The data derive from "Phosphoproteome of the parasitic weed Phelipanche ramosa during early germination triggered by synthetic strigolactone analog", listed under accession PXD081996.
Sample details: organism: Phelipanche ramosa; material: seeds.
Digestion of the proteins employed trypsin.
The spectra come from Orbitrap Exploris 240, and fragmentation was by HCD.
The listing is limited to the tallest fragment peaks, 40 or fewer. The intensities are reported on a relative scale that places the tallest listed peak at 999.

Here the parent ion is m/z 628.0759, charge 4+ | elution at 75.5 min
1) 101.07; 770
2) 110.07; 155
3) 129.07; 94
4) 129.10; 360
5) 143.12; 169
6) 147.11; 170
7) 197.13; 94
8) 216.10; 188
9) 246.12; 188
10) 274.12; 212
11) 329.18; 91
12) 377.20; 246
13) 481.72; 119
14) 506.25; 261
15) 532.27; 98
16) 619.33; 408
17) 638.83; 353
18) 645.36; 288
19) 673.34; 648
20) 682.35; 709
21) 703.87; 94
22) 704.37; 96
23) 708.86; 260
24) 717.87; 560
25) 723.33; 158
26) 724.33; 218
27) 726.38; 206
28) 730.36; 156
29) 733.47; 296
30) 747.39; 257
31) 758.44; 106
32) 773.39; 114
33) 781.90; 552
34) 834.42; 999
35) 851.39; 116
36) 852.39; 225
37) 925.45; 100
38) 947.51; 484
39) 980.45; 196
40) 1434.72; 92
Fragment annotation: 147.11 (y1) | 377.20 (y3) | 506.25 (y4) | 619.33 (y5) | 747.39 (y6) | 834.42 (y7) | 947.51 (y8) | 733.47 (b6) | 638.83 (b11 2+) | 682.35 (b12 2+) | 1434.72 (b13) | 717.87 (b13 2+) | 781.90 (b14 2+) | 129.10 (y1-H2O) | 730.36 (y6-NH3) | 673.34 (b12-H2O 2+) | 708.86 (b13-H2O 2+) | 773.39 (b14-NH3 2+) | 216.10 (internal SQ) | 329.18 (internal QLS) | 101.07 (Imm-Q) | 110.07 (Imm-H)
Interpretation: KQLLLHPESDDSAQLSQIETEK
Confidence: 99%
PTMs: none
Intensity explained: 75%
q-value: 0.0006